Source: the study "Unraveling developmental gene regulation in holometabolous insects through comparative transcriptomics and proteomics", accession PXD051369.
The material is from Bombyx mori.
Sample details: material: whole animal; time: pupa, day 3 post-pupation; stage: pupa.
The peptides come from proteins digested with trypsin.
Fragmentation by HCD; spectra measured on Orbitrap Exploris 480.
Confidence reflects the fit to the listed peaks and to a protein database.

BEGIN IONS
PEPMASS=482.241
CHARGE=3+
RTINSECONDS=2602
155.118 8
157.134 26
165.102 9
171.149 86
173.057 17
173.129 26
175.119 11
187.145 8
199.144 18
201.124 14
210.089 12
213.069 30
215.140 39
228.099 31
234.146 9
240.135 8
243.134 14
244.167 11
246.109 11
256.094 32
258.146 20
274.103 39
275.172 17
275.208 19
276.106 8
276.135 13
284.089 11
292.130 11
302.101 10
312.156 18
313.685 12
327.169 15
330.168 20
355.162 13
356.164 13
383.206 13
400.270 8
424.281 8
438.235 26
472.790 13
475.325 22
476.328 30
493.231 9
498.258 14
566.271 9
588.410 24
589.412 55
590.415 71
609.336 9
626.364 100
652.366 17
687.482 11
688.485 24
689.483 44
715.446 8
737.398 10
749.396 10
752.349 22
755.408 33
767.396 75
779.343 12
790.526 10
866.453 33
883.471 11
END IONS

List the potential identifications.
LEGDFQEPERPK
How sure: very high, 99%
Other possibilities: -

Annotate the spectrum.
y2 (244.167); y3 (400.270); y5 (626.364); y5^2 (313.685); y6 (755.408); y7 (883.471); b2 (243.134); y5-NH3 (609.336); y6-H2O (737.398); y7-NH3 (866.453); a2 (215.140); int(EGD-H2O) (284.089); int(EGD) (302.101); int(QEP) (355.162); int(PER) (383.206)
Probable co-eluting peptide: DGTVISLKK/2 at m/z 480.79, with b2 (173.057); b3 (274.103); y2 (275.208); y4 (475.325); y5 (588.410); y6 (687.482)